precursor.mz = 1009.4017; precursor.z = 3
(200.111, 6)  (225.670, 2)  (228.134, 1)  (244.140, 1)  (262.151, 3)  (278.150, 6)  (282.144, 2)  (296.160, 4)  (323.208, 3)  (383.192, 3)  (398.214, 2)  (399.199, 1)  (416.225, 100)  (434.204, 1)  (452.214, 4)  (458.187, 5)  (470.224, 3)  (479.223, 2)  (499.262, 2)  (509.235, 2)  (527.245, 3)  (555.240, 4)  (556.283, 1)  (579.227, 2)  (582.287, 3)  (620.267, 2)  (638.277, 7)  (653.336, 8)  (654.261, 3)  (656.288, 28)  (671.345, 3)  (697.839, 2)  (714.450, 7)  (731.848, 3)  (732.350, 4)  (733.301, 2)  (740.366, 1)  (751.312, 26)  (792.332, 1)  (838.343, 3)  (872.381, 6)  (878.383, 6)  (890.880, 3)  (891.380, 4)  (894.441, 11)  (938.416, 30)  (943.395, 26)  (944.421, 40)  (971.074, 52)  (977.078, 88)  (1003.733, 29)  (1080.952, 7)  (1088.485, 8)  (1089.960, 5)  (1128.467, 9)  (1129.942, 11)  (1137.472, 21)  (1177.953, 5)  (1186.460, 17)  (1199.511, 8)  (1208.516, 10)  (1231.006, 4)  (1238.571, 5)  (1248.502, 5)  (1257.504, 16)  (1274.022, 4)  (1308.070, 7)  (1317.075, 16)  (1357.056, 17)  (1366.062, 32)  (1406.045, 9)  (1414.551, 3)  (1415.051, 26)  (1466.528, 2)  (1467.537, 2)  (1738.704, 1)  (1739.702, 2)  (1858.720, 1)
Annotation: y2 = 262.151, y4 = 416.225, y6 = 654.261, y7 = 751.312, y8 = 838.343, y14 = 1466.528, y27++ = 1414.551, b3 = 296.160, b4 = 383.192, b5 = 470.224, b6 = 527.245, b7 = 656.288, b17++ = 890.880, y2-H2O = 244.140, y4-H2O = 398.214, y4-NH3 = 399.199, y5-H3PO4 = 499.262, y5-H2O = 579.227, y6-H3PO4 = 556.283, y7-H3PO4 = 653.336, y7-H2O = 733.301, y8-H3PO4 = 740.366, y10-H3PO4 = 894.441, y27-NH3++ = 1406.045, b3-H2O = 278.150, b5-H2O = 452.214, b6-H2O = 509.235, b7-H2O = 638.277, b11-NH3 = 1128.467, b15-H3PO4++ = 731.848, b22-NH3++ = 1129.942, precursor-NH3+++ = 1003.733, int. PPS = 282.144, int. PPK = 323.208, int. PSSGE = 458.187, int. PPSSGE = 555.240, b15-H3PO4++ isotope = 732.350, b17++ isotope = 891.380, y14 isotope = 1467.537
Call: TPPSSGEPPKS[+79.9663]GDRSGYSS[+79.9663]PGSPGT[+79.9663]PGSR, probability 35% / TPPSSGEPPKSGDRS[+79.9663]GYS[+79.9663]SPGSPGT[+79.9663]PGSR, probability 25% / TPPSSGEPPKS[+79.9663]GDRSGYS[+79.9663]SPGSPGT[+79.9663]PGSR, probability 15%
Precursor neutral mass: 3025.183 Da

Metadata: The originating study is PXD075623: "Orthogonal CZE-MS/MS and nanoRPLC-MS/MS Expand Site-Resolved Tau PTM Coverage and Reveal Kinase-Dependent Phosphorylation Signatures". The biological source of the sample is Homo sapiens. Conditions of this sample: material: recombinant tau protein; treatment: GSK3β in vitro phosphorylation; tau isoform: 2N4R. Digested with trypsin. The spectra come from Orbitrap Exploris 480, and fragmentation was by HCD.